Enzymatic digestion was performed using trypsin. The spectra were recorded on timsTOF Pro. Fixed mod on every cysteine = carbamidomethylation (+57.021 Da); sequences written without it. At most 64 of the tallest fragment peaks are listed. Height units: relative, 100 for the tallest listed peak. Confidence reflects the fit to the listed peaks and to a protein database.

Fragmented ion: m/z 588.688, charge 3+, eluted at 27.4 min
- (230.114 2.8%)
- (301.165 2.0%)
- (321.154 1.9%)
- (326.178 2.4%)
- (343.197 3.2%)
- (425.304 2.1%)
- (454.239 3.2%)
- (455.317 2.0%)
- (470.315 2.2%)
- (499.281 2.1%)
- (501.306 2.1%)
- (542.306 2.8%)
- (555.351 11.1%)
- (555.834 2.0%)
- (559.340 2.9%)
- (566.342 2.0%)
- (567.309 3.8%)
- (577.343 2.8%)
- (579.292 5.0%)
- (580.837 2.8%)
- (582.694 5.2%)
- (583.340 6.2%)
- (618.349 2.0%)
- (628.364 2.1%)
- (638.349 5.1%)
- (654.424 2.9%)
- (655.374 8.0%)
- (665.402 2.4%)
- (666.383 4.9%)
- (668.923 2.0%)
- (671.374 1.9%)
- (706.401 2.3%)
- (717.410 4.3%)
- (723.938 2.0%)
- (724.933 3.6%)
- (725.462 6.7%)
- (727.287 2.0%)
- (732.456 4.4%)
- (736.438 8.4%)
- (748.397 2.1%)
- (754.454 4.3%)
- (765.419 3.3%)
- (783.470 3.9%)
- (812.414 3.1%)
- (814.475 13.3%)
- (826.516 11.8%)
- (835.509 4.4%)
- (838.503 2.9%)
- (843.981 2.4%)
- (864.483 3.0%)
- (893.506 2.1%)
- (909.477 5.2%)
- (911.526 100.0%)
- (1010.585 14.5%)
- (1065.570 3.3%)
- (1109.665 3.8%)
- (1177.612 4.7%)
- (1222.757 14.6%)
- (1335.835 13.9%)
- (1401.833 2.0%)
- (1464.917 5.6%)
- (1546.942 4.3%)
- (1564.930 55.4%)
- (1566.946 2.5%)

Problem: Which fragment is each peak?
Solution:
| m/z | ion |
|---|---|
| 230.114 | int. QT |
| 301.165 | y5-NH3++ |
| 542.306 | b5 |
| 618.349 | y5 |
| 638.349 | b6-NH3 |
| 655.374 | b6 |
| 717.410 | y6 |
| 723.938 | y13-NH3++ |
| 732.456 | y13++ |
| 736.438 | b7-H2O |
| 754.454 | b7 |
| 814.475 | y7 |
| 835.509 | b8-H2O |
| 838.503 | y15-NH3++ |
| 893.506 | y8-H2O |
| 911.526 | y8 |
| 1010.585 | y9 |
| 1109.665 | y10 |
| 1222.757 | y11 |
| 1335.835 | y12 |
| 1546.942 | y14-H2O |
| 1564.930 | y14 |

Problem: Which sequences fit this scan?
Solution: AQTQLLVVPPVKDEVK (fairly high, 90%)

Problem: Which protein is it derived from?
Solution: Cas12f1-like TNB domain-containing protein (AM587_10003925, A0A0W8DMT7), residues 144 to 159 (shared; other genes: 5).

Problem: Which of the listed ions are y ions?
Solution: y5, y6, y7, y8, y9, y10, y11, y12, y13 and y14.

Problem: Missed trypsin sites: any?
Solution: 1 found, after K12.

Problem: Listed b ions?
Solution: b5, b6 and b7.